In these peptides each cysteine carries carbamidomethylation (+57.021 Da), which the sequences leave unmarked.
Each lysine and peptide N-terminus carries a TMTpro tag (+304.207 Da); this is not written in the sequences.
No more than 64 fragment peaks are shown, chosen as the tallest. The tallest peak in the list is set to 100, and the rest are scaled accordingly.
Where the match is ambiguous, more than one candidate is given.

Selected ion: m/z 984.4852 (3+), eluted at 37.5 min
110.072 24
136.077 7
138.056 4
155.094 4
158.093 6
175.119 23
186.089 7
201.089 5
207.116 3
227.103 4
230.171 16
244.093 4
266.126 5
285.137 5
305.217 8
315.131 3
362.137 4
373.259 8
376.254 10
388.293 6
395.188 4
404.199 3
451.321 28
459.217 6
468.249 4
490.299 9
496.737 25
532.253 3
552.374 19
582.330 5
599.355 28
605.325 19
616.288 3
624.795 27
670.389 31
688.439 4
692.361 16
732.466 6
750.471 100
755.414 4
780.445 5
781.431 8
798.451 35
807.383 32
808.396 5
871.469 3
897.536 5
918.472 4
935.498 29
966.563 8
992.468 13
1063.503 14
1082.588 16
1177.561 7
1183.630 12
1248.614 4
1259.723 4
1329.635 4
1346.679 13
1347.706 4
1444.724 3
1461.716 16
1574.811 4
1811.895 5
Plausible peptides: {"ANDSDQGANAEIDYTFHQAPEVVR": "strong"}
PTMs: only the fixed ones
Theoretical neutral mass: 2950.4018 Da
Bond coverage: 19 of 23
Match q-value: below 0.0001
Taxon: Mus musculus
Fragment matches: imm. H = 110.072, imm. Y = 136.077, y1-NH3 = 158.093, y1 = 175.119, internal-QG = 186.089, internal-AE = 201.089, internal-PE = 227.103, internal-DQ = 244.093, internal-HQ = 266.126, internal-FH = 285.137, tag ion = 305.217, internal-NAE = 315.131, y3 = 373.259, b1 = 376.254, y8++ = 468.249, b2 = 490.299, y5-NH3 = 582.330, y5 = 599.355, b3 = 605.325, y6 = 670.389, b4 = 692.361, y7-H2O = 780.445, y7-NH3 = 781.431, y7 = 798.451, b5 = 807.383, y8-NH3 = 918.472, y8 = 935.498, b7 = 992.468, b8 = 1063.503, y9 = 1082.588, b9 = 1177.561, y10 = 1183.630, y11 = 1346.679, y12 = 1461.716, y13 = 1574.811

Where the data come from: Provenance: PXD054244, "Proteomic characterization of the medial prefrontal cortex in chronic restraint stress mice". Source species: Mus musculus. Recorded for this sample: material: medial prefrontal cortex. Proteins were proteolysed with trypsin. These spectra were measured on Orbitrap Fusion Lumos.